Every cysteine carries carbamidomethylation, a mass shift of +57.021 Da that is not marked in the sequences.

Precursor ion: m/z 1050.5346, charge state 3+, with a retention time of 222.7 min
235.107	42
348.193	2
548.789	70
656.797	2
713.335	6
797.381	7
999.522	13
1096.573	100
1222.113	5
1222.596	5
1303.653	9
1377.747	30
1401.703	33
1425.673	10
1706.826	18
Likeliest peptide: AYLPVYGDLSEGAAHDLPALPPLGNLNTDR
P(correct): 0.60
Not ruled out: none found
Interpreted peaks: 1096.573 = y10; 548.789 = y10++; 235.107 = b2; 1401.703 = y27++; 1377.747 = y13; 999.522 = y9; 1303.653 = y25++; 1222.113 = y24++; 348.193 = b3

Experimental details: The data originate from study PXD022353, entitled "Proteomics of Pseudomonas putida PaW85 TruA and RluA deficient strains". Sample: Pseudomonas putida KT2440. Recorded for this sample: strain: PaW85 (KT2440 isogenic); material: whole cells; genotype: truA deletion; medium: M9 glucose + casamino acids; time: mid-log phase. The proteins were cleaved with trypsin. Measurements were performed with LTQ Orbitrap XL as the instrument.